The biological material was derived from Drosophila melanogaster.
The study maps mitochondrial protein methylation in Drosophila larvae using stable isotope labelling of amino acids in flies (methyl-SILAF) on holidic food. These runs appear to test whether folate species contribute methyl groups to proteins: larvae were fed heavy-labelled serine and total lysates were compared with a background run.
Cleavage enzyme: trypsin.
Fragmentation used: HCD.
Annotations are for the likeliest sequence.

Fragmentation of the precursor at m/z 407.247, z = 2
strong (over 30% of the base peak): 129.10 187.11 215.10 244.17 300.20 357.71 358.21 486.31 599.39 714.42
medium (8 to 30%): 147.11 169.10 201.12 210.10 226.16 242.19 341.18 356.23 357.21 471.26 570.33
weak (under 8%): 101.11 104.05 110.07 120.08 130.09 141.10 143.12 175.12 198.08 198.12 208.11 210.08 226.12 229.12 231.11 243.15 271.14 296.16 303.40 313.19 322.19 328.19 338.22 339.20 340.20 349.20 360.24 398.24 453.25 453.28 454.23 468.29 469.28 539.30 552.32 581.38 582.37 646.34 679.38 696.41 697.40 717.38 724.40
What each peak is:
  147.11 y1
  244.17 y2
  358.21 y3
  486.31 y4
  599.39 y5
  300.20 y5^2
  714.42 y6
  357.71 y6^2
  215.10 b2
  328.19 b3
  570.33 b5
  129.10 y1-18
  130.09 y1-17
  226.16 y2-18
  340.20 y3-18
  341.18 y3-17
  468.29 y4-18
  469.28 y4-17
  582.37 y5-17
  696.41 y6-18
  697.40 y6-17
  349.20 y6-17^2
  552.32 b5-18
  187.11 a2
  398.24 p-18^2
  201.12 int DL-28
  229.12 int DL
  242.19 int LK
  243.15 int KN
  356.23 int LKN
  357.21 int DLK
  453.28 int LKNP
  471.26 int DLKN
  101.11 K immonium
Peptide: VDLKNPK (0.99)
Molecular formula: C36H64N10O11 | Calculated monoisotopic mass: 812.4756 Da | Share of listed intensity explained: 85% | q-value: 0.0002 | Species: Drosophila melanogaster | Observed mass: 812.479 Da